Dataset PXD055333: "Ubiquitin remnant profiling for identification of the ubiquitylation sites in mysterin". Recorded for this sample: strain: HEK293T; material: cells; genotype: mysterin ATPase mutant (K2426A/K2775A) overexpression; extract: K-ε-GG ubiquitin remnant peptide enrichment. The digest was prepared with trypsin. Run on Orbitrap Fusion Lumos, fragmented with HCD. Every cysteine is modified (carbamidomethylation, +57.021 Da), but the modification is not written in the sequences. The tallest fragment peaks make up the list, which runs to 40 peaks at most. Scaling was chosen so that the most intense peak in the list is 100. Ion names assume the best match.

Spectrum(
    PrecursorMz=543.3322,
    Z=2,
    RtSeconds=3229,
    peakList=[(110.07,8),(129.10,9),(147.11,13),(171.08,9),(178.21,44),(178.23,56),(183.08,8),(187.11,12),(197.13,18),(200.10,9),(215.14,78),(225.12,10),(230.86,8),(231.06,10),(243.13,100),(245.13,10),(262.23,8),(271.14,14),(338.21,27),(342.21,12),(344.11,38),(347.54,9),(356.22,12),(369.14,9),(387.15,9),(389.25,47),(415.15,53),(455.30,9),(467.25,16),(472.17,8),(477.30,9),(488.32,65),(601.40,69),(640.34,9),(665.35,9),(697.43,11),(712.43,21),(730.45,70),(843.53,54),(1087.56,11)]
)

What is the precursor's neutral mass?
From (m/z − 1.00728) × 2 we get 1084.650 Da.

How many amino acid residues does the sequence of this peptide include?
Peptide length = 8 residues.

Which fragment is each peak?
y1 +K at 147.11, y2 +K[GG] at 389.25, y3 +V at 488.32, y4 +I at 601.40, y5 +E at 730.45, y6 +L at 843.53, b2 +EL at 243.13, b3 +L at 356.22, y1-H2O at 129.10, y5-H2O at 712.43, b2-H2O at 225.12, b3-H2O at 338.21, b4-H2O at 467.25, a2 at 215.14, int VK[GG] at 342.21, int IVK[GG] at 455.30

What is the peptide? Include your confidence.
ELLEIVK[GG]K
Match confidence: confident, 99%
Close rivals: none

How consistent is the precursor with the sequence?
Computed m/z 543.3319, giving +0.6 ppm error.

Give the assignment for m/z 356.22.
m/z 356.22, ion b3, the first 3 residues (ELL), charge 1+.

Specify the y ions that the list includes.
y1, y2, y3, y4, y5 and y6.